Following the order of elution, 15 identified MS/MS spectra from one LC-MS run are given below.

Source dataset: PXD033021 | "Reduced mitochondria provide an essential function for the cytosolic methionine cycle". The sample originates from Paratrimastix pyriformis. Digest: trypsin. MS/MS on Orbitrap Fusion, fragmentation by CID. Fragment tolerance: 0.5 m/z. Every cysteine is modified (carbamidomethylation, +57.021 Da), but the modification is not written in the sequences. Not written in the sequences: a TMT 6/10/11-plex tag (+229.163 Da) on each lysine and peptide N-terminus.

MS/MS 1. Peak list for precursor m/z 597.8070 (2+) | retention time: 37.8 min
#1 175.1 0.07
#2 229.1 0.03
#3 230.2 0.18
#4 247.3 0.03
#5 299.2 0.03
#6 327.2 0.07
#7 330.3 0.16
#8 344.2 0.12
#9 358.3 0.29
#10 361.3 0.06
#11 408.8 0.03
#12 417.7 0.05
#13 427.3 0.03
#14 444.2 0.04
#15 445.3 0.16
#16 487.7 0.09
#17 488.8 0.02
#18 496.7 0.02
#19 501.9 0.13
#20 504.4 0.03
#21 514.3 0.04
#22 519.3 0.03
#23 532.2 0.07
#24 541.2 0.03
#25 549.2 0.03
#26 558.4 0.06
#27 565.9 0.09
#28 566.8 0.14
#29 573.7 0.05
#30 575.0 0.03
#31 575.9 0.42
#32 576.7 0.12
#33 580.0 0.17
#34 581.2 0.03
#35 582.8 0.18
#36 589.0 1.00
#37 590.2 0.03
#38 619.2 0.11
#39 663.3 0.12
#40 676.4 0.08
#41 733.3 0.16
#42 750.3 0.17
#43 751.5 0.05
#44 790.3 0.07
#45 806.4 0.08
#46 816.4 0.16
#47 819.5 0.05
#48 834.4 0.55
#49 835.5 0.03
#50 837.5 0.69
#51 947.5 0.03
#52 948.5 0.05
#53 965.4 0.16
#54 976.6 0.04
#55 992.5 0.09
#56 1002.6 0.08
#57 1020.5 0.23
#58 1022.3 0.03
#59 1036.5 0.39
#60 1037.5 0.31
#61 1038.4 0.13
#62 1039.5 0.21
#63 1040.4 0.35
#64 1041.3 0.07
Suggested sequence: QSSSGGTWR
ID confidence: confident, 99%
Marked peaks:
175.1 → y1
361.3 → y2
519.3 → y4
663.3 → y6
750.3 → y7
837.5 → y8
358.3 → b1
445.3 → b2
532.2 → b3
619.2 → b4
676.4 → b5
834.4 → b7
1020.5 → b8
344.2 → y2-NH3
444.2 → y3-H2O
558.4 → y5-H2O
819.5 → y8-H2O
427.3 → b2-H2O
514.3 → b3-H2O
816.4 → b7-H2O
1002.6 → b8-H2O
330.3 → a1
504.4 → a3
806.4 → a7
992.5 → a8
733.3 → b6 or y7-NH3
589.0 → precursor-H2O^2
835.5 → b7 M+1

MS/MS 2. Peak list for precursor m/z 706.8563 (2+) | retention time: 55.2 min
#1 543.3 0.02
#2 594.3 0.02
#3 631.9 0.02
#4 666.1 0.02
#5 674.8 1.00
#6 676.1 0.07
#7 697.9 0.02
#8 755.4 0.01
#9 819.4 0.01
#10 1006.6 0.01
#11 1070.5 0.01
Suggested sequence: LAEM(+15.99)EQYQR
ID confidence: probable, 90%
Marked peaks:
594.3 → y4
543.3 → b3
819.4 → b5
697.9 → precursor-H2O^2

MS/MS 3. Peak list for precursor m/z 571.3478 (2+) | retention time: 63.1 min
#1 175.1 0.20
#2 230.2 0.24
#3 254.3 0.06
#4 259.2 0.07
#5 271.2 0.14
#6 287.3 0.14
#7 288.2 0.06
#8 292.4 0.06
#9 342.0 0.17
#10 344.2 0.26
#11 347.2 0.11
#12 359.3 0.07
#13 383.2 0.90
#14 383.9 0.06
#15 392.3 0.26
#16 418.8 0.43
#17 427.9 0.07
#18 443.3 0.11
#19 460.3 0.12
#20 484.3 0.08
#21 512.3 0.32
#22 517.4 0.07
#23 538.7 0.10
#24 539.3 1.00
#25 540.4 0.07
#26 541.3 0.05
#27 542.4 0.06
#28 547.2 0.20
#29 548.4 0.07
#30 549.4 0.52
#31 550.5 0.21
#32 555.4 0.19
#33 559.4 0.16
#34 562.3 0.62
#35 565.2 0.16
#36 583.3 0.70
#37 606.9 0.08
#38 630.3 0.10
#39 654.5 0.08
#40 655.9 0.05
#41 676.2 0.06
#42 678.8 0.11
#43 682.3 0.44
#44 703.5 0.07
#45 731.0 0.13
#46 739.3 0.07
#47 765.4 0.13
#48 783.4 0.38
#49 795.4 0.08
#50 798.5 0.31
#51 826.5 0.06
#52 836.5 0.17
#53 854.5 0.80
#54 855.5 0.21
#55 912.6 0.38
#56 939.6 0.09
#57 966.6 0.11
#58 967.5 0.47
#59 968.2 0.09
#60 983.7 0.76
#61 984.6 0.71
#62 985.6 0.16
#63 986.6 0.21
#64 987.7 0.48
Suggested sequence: GGPAAVTAIR
ID confidence: confident, 99%
Marked peaks:
175.1 → y1
288.2 → y2
359.3 → y3
460.3 → y4
559.4 → y5
630.3 → y6
798.5 → y8
855.5 → y9
287.3 → b1
344.2 → b2
512.3 → b4
583.3 → b5
682.3 → b6
783.4 → b7
854.5 → b8
967.5 → b9
443.3 → y4-NH3
542.4 → y5-NH3
565.2 → b5-H2O
765.4 → b7-H2O
836.5 → b8-H2O
259.2 → a1
484.3 → a4
555.4 → a5
654.5 → a6
826.5 → a8
271.2 → y2-NH3 or y5-H2O^2
562.3 → precursor-H2O^2

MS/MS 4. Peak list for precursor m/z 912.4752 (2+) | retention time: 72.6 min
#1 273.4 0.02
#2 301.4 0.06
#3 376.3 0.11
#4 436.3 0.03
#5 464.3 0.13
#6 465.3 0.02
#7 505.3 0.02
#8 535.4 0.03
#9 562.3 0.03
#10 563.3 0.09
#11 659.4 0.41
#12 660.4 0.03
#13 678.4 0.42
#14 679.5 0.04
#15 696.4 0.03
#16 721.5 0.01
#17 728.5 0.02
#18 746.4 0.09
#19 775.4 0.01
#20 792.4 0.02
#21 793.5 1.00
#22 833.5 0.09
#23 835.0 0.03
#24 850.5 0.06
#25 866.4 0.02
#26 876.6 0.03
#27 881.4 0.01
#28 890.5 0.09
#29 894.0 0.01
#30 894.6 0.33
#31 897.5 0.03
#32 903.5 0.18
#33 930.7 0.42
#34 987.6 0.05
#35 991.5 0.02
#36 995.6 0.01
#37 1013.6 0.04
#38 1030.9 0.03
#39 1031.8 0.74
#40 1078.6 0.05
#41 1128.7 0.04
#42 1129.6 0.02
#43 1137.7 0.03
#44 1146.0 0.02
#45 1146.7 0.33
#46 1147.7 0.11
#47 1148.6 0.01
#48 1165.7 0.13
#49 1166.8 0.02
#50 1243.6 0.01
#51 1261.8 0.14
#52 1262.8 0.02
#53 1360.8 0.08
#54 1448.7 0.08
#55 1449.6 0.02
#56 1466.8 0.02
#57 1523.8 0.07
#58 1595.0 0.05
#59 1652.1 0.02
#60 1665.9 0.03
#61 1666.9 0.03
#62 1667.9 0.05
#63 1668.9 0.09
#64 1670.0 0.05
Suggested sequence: AYVDDTPSSPGEK
ID confidence: confident, 99%
Marked peaks:
376.3 → y1
505.3 → y2
562.3 → y3
659.4 → y4
746.4 → y5
833.5 → y6
930.7 → y7
1031.8 → y8
1146.7 → y9
1261.8 → y10
1360.8 → y11
1523.8 → y12
301.4 → b1
464.3 → b2
563.3 → b3
678.4 → b4
793.5 → b5
894.6 → b6
991.5 → b7
1078.6 → b8
1165.7 → b9
1448.7 → b12
1013.6 → y8-H2O
1128.7 → y9-H2O
876.6 → b6-H2O
436.3 → a2
535.4 → a3
1137.7 → a9
903.5 → precursor-H2O^2
465.3 → b2 M+1
679.5 → b4 M+1
1166.8 → b9 M+1
1449.6 → b12 M+1

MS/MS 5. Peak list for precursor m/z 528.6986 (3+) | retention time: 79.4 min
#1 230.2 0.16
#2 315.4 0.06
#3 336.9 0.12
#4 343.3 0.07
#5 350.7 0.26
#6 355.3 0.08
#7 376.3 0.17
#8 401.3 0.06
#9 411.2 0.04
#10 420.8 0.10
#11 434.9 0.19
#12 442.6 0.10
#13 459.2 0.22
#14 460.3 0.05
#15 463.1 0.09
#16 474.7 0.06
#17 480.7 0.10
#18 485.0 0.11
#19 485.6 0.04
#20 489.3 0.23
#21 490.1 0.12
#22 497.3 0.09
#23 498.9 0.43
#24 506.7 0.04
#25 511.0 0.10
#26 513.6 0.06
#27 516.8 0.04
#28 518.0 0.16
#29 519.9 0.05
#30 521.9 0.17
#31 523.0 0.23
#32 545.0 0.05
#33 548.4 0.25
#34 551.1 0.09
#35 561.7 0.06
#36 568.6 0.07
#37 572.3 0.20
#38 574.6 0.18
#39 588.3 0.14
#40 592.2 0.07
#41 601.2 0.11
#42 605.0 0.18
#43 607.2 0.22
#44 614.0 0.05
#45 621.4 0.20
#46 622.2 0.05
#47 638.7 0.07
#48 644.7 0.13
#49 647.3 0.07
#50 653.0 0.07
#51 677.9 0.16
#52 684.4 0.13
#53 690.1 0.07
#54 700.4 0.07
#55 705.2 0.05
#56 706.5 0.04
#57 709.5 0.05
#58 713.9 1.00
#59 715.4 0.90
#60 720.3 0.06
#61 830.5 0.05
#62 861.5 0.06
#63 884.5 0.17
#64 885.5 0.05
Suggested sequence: LKPAQVLK
ID confidence: confident, 99%
Marked peaks:
376.3 → y1
489.3 → y2
588.3 → y3
884.5 → y6
621.4 → y7^2
343.3 → b1
700.4 → b2
350.7 → b2^2
434.9 → b4^2
498.9 → b5^2
548.4 → b6^2
605.0 → b7^2
315.4 → a1
523.0 → precursor-H2O^3
885.5 → y6 M+1

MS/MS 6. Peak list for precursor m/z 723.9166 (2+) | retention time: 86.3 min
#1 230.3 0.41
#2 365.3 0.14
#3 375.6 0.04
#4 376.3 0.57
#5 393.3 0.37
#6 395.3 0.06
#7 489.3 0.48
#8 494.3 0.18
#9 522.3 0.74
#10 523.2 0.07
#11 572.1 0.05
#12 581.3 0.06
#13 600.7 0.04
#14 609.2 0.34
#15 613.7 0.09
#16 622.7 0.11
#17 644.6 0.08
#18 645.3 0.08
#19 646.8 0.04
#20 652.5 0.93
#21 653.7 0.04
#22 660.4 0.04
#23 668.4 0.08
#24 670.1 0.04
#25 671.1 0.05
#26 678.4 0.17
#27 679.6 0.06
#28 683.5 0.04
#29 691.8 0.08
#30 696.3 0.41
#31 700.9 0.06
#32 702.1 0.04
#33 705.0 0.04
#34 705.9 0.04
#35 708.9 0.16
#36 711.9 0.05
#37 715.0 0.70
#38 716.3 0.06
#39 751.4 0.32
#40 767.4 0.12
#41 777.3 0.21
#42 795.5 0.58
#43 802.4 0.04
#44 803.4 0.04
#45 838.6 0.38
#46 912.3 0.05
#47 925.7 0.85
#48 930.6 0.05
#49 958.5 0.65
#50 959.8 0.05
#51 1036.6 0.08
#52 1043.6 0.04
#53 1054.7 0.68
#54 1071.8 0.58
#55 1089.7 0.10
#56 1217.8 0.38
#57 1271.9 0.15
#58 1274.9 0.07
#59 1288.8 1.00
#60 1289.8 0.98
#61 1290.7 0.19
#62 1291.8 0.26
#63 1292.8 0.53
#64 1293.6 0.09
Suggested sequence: YESSVYLK
ID confidence: confident, 99%
Marked peaks:
376.3 → y1
489.3 → y2
652.5 → y3
751.4 → y4
838.6 → y5
925.7 → y6
1054.7 → y7
393.3 → b1
522.3 → b2
609.2 → b3
696.3 → b4
795.5 → b5
958.5 → b6
1036.6 → y7-H2O
678.4 → b4-H2O
777.3 → b5-H2O
365.3 → a1
494.3 → a2
581.3 → a3
668.4 → a4
767.4 → a5
930.6 → a6
1043.6 → a7
715.0 → precursor-H2O^2
523.2 → b2 M+1

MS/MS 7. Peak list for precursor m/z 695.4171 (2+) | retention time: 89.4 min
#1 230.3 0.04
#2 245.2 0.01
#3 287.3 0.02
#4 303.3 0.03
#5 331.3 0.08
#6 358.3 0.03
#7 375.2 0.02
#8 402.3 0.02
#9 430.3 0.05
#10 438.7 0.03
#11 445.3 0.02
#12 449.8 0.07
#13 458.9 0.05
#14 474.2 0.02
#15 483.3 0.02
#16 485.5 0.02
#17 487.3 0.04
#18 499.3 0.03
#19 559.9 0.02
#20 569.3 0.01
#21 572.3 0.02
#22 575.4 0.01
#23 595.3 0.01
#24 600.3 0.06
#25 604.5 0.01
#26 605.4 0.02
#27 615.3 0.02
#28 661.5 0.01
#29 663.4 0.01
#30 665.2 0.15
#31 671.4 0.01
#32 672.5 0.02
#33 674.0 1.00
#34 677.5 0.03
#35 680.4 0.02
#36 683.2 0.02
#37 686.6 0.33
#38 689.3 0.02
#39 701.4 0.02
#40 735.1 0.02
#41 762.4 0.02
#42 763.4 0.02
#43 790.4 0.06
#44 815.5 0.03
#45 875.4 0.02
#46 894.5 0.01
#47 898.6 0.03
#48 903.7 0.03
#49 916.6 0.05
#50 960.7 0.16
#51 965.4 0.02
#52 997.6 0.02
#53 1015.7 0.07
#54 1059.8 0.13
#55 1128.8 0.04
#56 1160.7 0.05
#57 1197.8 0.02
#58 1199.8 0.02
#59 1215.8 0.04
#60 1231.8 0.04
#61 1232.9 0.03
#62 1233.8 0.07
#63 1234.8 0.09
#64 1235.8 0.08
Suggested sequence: TVGLTNTVLSR
ID confidence: confident, 99%
Marked peaks:
689.3 → y6
790.4 → y7
903.7 → y8
960.7 → y9
1059.8 → y10
331.3 → b1
430.3 → b2
487.3 → b3
600.3 → b4
815.5 → b6
916.6 → b7
1015.7 → b8
1128.8 → b9
1215.8 → b10
358.3 → y3-NH3
898.6 → b7-H2O
303.3 → a1
402.3 → a2
686.6 → precursor-H2O^2

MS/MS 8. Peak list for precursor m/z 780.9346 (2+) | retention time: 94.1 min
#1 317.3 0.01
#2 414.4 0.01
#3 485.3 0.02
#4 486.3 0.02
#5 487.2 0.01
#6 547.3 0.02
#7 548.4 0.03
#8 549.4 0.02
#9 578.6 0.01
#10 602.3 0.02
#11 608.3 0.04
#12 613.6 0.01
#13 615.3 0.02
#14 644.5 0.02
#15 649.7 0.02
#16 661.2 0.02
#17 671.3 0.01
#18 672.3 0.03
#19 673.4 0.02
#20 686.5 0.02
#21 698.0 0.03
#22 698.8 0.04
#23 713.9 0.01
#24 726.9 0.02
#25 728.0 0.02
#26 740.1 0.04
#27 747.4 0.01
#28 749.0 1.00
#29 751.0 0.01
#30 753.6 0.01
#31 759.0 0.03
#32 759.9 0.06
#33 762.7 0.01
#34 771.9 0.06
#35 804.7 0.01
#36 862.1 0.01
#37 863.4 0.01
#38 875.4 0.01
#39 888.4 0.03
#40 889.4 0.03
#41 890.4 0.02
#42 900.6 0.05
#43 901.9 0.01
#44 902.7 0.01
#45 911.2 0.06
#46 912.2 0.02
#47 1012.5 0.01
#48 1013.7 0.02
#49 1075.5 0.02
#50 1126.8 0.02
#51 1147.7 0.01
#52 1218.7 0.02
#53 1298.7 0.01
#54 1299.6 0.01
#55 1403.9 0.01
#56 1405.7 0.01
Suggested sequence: SLGQALTPEM(+15.99)LR
ID confidence: probable, 90%
Marked peaks:
661.2 → y5
615.3 → b4
900.6 → b7
771.9 → precursor-H2O^2

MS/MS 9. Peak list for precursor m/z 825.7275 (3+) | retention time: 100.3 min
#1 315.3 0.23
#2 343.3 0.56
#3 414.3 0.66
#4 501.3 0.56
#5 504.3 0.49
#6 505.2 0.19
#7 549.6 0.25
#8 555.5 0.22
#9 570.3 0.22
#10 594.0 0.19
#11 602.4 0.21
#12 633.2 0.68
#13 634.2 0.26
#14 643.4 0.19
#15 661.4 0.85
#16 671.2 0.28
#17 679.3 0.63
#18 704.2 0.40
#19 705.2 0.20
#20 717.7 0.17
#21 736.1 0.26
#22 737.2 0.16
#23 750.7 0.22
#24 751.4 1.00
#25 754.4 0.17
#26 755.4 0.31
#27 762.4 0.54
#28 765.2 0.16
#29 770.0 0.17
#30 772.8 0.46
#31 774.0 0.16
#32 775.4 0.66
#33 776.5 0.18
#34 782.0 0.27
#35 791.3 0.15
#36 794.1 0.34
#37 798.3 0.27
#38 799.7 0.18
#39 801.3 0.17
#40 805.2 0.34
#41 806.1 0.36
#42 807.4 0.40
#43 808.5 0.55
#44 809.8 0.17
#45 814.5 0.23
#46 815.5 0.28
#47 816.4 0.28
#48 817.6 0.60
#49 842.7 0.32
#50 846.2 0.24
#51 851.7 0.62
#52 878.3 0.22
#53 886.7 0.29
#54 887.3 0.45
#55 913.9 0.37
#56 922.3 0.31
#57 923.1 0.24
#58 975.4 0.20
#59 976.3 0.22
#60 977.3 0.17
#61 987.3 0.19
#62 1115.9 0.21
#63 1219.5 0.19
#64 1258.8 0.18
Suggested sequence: LVLDEGDSGAANEEAAAEEEAR
ID confidence: probable, 90%
Marked peaks:
504.3 → y4
633.2 → y5
704.2 → y6
775.4 → y7
975.4 → y9
343.3 → b1
555.5 → b3
594.0 → b10^2
815.5 → b14^2
886.7 → b16^2
922.3 → b17^2
801.3 → y16-H2O^2
315.3 → a1
414.3 → a2
505.2 → y4 M+1
634.2 → y5 M+1
705.2 → y6 M+1
776.5 → y7 M+1

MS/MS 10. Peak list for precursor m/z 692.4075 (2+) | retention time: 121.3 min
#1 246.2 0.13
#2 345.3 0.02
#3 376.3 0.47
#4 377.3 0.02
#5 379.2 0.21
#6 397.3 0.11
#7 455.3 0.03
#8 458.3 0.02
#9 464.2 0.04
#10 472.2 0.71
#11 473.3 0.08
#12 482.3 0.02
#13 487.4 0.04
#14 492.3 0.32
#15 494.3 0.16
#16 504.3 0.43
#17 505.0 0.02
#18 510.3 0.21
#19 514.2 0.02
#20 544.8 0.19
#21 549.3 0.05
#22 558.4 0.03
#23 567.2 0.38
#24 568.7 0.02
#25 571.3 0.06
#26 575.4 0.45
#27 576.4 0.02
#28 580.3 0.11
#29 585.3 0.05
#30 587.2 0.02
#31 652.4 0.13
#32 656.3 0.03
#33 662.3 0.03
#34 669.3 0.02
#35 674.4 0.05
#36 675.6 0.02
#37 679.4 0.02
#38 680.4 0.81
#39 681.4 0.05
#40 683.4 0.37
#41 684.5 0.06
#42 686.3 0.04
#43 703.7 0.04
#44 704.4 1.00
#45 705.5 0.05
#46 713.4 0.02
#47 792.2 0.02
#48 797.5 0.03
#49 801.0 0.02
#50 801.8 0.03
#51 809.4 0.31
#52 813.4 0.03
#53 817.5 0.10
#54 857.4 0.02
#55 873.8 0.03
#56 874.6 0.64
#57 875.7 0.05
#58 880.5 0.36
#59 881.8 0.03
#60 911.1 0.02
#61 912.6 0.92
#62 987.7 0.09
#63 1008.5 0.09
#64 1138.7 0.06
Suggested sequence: DLILLDPEAR
ID confidence: confident, 99%
Marked peaks:
246.2 → y2
472.2 → y4
345.3 → b1
458.3 → b2
571.3 → b3
797.5 → b5
912.6 → b6
1138.7 → b8
683.4 → precursor-H2O^2
473.3 → y4 M+1

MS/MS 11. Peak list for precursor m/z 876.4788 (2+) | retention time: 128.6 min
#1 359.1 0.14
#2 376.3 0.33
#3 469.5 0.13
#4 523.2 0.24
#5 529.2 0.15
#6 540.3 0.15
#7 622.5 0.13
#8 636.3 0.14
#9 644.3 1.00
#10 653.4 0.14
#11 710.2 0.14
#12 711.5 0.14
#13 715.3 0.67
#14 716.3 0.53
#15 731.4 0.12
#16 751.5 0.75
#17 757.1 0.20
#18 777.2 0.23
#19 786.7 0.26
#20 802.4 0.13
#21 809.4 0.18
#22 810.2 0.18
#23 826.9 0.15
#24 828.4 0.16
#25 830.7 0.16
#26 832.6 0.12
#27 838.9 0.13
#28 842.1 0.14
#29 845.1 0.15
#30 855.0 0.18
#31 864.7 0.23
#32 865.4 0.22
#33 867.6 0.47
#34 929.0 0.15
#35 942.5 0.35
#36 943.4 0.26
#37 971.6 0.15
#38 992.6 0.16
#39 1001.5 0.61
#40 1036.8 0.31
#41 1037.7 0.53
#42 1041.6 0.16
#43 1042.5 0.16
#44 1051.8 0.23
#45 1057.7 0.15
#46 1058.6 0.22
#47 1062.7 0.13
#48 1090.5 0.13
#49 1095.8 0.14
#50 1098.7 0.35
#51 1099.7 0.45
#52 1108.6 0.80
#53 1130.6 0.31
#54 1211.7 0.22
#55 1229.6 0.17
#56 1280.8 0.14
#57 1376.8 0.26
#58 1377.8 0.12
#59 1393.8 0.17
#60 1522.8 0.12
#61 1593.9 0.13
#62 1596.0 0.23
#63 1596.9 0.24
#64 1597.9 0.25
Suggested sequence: ELGDLEDEVFK
ID confidence: confident, 99%
Marked peaks:
376.3 → y1
622.5 → y3
751.5 → y4
1108.6 → y7
1280.8 → y9
1393.8 → y10
359.1 → b1
529.2 → b3
644.3 → b4
1001.5 → b7
1130.6 → b8
1229.6 → b9
1376.8 → b10 or y10-NH3
867.6 → precursor-H2O^2

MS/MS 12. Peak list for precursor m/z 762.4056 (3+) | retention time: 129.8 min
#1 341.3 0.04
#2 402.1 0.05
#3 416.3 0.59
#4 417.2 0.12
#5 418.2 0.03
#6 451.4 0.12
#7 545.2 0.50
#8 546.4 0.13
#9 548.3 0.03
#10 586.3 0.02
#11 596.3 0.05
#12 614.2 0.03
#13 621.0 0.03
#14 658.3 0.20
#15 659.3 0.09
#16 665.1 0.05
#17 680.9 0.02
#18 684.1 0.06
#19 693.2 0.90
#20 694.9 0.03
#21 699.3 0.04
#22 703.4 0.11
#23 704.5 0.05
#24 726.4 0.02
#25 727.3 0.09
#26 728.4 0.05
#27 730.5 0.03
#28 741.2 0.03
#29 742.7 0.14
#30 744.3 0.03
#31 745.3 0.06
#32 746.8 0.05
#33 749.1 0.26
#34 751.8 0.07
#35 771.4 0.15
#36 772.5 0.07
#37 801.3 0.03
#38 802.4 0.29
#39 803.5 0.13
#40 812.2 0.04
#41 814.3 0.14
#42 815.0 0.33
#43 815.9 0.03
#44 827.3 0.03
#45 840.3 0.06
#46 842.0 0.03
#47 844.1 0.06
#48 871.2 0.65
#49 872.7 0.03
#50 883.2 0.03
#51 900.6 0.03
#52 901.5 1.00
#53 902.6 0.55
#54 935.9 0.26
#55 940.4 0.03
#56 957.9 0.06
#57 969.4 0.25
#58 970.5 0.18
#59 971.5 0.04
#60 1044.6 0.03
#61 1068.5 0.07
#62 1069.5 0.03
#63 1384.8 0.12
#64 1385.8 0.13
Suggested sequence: SESGLVVPQDSWLIEPGSR
ID confidence: confident, 99%
Marked peaks:
416.3 → y4
545.2 → y5
658.3 → y6
771.4 → y7
1044.6 → y9
1384.8 → y12
693.2 → y12^2
742.7 → y13^2
703.4 → b5
802.4 → b6
901.5 → b7
451.4 → b7^2
665.1 → b11^2
814.3 → b13^2
871.2 → b14^2
935.9 → b15^2
749.1 → b12-H2O^2
417.2 → y4 M+1
546.4 → y5 M+1
659.3 → y6 M+1
704.5 → b5 M+1
772.5 → y7 M+1
803.5 → b6 M+1
902.6 → b7 M+1

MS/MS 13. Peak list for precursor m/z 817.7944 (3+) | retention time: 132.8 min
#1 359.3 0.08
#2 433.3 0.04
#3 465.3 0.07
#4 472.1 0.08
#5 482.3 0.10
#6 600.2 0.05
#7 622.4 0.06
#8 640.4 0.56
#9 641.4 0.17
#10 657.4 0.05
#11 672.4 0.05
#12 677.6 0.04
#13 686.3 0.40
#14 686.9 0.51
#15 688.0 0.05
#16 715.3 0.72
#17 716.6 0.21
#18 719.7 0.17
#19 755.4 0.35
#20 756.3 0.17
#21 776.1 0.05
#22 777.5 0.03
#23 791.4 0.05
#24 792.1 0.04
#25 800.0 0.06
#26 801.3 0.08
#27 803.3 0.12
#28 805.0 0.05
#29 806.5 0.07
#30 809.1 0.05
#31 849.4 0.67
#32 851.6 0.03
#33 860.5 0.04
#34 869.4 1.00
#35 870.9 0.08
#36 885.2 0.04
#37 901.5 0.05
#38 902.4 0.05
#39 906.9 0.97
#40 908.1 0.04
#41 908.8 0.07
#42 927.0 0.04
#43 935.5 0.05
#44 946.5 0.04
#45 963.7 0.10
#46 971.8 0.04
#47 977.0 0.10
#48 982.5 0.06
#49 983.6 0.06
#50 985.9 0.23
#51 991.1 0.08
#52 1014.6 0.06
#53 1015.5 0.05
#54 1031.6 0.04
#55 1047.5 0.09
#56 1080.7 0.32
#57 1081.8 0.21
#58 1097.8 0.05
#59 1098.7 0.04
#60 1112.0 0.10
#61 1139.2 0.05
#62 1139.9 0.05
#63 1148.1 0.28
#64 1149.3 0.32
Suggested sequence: ELQDWLKPLDDGTPPIR
ID confidence: confident, 99%
Marked peaks:
482.3 → y4
640.4 → y6
755.4 → y7
1080.7 → y10
719.7 → y11^2
776.1 → y12^2
869.4 → y13^2
1047.5 → y16^2
359.3 → b1
715.3 → b4
901.5 → b5
1014.6 → b6
686.3 → b7^2
791.4 → b9^2
849.4 → b10^2
906.9 → b11^2
985.9 → b13^2
1139.2 → b16^2
465.3 → y4-NH3
622.4 → y6-H2O
641.4 → y6 M+1
756.3 → y7 M+1
1081.8 → y10 M+1

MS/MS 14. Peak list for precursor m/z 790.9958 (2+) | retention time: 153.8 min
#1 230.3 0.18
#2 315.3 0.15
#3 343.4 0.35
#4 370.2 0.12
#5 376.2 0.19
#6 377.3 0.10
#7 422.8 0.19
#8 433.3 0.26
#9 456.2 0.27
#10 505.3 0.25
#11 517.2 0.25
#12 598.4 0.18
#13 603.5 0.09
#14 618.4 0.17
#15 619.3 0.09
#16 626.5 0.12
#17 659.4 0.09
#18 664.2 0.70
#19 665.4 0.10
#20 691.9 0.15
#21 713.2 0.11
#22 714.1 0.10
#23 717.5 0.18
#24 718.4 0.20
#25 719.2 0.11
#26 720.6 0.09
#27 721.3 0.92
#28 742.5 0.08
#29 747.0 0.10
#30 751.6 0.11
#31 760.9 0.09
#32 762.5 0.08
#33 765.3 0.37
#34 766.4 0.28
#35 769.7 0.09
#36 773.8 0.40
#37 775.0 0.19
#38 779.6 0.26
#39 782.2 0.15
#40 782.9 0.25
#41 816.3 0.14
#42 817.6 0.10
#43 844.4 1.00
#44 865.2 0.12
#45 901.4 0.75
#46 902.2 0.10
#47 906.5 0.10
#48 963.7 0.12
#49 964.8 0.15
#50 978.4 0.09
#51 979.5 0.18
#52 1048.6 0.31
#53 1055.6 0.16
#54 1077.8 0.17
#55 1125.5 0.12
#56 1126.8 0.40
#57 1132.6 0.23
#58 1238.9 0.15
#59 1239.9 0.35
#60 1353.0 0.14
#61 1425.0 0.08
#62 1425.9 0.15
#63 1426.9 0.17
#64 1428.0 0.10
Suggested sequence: IIFNVFLEK
ID confidence: confident, 99%
Marked peaks:
376.2 → y1
505.3 → y2
618.4 → y3
765.3 → y4
978.4 → y6
1125.5 → y7
1238.9 → y8
343.4 → b1
456.2 → b2
603.5 → b3
717.5 → b4
816.3 → b5
963.7 → b6
315.3 → a1
782.2 → precursor-H2O^2
619.3 → y3 M+1

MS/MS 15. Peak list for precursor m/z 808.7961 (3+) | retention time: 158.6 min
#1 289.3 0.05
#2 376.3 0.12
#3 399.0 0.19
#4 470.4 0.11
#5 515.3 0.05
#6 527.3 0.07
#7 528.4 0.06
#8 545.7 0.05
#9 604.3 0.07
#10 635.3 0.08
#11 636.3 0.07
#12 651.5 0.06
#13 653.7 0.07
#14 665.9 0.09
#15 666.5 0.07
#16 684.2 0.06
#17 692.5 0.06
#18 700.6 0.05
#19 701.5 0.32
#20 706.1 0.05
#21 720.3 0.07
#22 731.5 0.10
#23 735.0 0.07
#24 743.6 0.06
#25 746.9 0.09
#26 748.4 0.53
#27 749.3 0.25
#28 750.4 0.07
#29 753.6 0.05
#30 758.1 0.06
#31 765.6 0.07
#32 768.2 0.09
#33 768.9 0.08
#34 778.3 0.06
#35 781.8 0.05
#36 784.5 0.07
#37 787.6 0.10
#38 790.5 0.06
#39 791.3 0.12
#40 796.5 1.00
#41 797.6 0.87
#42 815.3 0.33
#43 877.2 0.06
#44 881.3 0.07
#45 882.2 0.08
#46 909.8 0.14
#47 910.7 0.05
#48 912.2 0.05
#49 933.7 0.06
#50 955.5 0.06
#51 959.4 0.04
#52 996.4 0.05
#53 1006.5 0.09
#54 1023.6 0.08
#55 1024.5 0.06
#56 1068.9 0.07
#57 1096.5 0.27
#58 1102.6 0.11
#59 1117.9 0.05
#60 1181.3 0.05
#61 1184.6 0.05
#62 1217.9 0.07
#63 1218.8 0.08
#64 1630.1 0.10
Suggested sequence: LEYIPGTVDLANLPPSLLNR
ID confidence: confident, 99%
Marked peaks:
289.3 → y2
515.3 → y4
796.5 → y7
399.0 → y7^2
1023.6 → y9
604.3 → y11^2
790.5 → y15^2
635.3 → b3
748.4 → b4
1102.6 → b8
665.9 → b10^2
701.5 → b11^2
815.3 → b13^2
912.2 → b15^2
955.5 → b16^2
1006.5 → y9-NH3
692.5 → b11-H2O^2
749.3 → b4 M+1
1024.5 → y9 M+1